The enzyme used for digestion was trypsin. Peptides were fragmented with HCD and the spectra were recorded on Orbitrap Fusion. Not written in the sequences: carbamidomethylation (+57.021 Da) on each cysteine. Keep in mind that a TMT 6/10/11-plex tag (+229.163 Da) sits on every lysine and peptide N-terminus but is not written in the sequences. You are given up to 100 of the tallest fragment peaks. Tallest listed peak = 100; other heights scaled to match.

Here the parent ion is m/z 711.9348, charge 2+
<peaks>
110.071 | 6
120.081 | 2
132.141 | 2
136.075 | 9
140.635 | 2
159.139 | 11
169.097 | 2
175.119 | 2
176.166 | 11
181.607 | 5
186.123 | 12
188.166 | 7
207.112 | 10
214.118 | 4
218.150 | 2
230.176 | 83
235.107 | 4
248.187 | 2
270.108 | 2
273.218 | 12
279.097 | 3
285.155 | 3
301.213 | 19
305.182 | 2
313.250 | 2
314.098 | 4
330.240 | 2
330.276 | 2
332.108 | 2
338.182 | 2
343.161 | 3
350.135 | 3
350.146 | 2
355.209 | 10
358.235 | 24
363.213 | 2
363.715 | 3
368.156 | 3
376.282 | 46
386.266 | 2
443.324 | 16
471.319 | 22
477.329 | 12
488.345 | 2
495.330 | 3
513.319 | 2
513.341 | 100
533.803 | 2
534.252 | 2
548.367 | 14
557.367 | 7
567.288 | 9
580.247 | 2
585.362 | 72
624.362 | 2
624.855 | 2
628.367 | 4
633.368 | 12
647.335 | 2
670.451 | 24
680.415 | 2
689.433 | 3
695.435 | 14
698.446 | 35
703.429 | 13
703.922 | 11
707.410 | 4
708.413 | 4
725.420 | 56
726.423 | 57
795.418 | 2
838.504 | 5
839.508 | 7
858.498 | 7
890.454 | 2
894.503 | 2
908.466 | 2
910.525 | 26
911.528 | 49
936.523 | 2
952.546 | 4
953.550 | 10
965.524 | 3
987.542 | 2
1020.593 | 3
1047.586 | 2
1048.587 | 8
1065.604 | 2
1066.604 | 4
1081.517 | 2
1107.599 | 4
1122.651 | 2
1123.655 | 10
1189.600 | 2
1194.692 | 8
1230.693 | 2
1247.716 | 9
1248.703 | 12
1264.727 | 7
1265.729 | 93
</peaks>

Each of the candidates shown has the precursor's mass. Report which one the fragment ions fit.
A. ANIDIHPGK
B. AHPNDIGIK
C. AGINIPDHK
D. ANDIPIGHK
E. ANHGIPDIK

Selected: C, AGINIPDHK. Matched b and y ion counts: 4 for A, 5 for B, 15 for C, 6 for D and 4 for E.

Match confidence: very high, 99%
Fragment assignments:
513.341 y2
585.362 b4
725.420 y4
376.282 y1
698.446 b5
910.525 b7
670.451 a5
358.235 b2
471.319 b3
301.213 b1
443.324 a3
703.429 p-NH3++
273.218 a1
557.367 a4
110.071 imm(H)
838.504 y5
628.367 y3
952.546 y6
707.410 y4-H2O
495.330 y2-H2O
330.240 a2
1047.586 b8
1122.651 y8
363.213 y4++
350.146 int(PDH)